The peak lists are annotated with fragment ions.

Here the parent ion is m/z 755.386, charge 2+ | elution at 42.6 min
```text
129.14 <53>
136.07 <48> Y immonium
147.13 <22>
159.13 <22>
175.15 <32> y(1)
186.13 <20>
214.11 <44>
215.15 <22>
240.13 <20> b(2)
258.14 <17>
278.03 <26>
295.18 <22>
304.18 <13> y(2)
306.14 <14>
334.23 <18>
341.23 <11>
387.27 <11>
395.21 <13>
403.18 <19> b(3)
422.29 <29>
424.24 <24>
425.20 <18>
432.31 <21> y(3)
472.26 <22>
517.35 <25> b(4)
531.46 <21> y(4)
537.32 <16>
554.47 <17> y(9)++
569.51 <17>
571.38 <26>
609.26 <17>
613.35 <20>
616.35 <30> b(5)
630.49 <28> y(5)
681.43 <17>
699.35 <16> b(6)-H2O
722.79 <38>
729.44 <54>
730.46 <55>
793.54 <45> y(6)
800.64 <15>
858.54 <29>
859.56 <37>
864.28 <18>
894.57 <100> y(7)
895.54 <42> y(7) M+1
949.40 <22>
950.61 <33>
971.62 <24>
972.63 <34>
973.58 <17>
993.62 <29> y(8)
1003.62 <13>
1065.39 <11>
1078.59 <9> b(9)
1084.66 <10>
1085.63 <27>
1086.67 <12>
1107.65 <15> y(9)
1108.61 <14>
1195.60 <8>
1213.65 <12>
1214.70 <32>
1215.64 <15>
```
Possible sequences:
* (pyro)-QQYNVTYVVKER, 99%
Mods: cyclisation to pyroglutamate on the N-terminus | Formula: C68H104N18O21 | Calculated monoisotopic mass: 1508.7623 Da | Intensity explained: 34% | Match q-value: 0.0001 | Taxon: Mus musculus

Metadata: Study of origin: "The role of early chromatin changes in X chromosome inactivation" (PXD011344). Organism(s): Mus musculus. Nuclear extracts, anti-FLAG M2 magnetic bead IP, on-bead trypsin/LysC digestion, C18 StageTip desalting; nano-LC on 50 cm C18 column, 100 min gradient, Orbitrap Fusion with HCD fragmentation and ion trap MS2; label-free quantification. Proteolysis was carried out with trypsin. Acquired on Orbitrap Fusion with HCD. Fragment masses are of low resolution, good to about 0.5 m/z.